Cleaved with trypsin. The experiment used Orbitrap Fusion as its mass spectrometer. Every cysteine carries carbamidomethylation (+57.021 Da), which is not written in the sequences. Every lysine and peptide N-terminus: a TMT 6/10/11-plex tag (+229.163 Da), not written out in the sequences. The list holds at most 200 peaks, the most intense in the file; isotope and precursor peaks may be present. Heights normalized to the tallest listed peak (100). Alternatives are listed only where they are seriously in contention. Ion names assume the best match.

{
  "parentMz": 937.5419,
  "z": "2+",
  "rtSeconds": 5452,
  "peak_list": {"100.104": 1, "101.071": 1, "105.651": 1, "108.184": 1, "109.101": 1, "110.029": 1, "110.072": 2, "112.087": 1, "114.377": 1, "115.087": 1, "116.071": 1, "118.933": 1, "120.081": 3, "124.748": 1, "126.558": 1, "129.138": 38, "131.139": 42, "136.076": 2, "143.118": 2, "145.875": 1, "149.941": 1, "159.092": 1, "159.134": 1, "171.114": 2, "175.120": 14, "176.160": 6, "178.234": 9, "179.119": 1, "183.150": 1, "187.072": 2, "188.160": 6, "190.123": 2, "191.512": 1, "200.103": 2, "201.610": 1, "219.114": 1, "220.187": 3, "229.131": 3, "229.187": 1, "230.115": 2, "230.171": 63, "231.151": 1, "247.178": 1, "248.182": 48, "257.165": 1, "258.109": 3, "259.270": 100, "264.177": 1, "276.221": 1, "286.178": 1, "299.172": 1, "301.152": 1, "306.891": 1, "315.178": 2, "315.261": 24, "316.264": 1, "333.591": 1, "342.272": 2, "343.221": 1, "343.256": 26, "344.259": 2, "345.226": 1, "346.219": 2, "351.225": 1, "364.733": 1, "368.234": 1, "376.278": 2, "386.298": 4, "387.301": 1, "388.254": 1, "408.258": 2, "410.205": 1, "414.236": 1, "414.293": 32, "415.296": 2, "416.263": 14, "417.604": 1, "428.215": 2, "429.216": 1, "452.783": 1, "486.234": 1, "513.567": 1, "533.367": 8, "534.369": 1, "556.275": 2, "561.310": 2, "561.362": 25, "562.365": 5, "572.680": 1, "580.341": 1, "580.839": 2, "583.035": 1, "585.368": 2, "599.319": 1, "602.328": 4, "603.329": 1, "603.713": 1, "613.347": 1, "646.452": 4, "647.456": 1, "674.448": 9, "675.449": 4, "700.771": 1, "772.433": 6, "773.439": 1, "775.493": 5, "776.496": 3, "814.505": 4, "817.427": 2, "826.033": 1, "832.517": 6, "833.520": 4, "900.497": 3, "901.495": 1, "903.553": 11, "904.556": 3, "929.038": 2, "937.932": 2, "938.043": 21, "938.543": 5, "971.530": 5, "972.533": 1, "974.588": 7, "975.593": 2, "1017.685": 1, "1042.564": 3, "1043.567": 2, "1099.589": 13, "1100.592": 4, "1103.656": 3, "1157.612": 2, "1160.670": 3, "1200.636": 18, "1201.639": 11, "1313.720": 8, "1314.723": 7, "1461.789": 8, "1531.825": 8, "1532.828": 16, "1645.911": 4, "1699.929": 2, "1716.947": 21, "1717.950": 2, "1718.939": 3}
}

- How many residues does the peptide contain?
  Length: 17 residues.

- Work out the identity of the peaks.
  - y1+, 175.12
- y3+, 345.23
- y4+, 416.26
- y6+, 602.33
- y8+, 772.43
- y9+, 900.50
- y10+, 971.53
- y11+, 1042.56
- y12+, 1099.59
- y13+, 1200.64
- y14+, 1313.72
- y16+, 1531.83
- b1+, 343.26
- b2+, 414.29
- b3+, 561.36
- b4+, 674.45
- b5+, 775.49
- b6+, 832.52
- b7+, 903.55
- b8+, 974.59
- y2-NH3+, 229.13
- b6-H2O+, 814.51
- a1+, 315.26
- a2+, 386.30
- a3+, 533.37
- a4+, 646.45
- GI-CO internal, 143.12
- GI internal, 171.11
- GE internal, 187.07
- AQ internal, 200.10
- AF internal, 219.11
- TGA internal, 230.12
- GEA internal, 258.11
- QGI internal, 299.17
- TGAA internal, 301.15
- imm(Q), 101.07
- imm(R-NH3), 112.09
- imm(F), 120.08
- whole tag, 230.17
- tag reporter, 129.14
- tag reporter, 131.14
- a1+ M+1, 316.26
- b1+ M+1, 344.26
- a2+ M+1, 387.30
- b2+ M+1, 415.30
- a3+ M+1, 534.37
- b3+ M+1, 562.37
- y6+ M+1, 603.33
- a4+ M+1, 647.46
- b4+ M+1, 675.45
- y8+ M+1, 773.44
- b5+ M+1, 776.50
- b6+ M+1, 833.52
- y9+ M+1, 901.50
- b7+ M+1, 904.56
- y10+ M+1, 972.53
- b8+ M+1, 975.59
- y11+ M+1, 1043.57
- y12+ M+1, 1100.59
- y13+ M+1, 1201.64
- y14+ M+1, 1314.72

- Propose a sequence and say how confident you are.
  IAFITGAAQGIGEAVAR
Assignment confidence: very high
Runners-up: -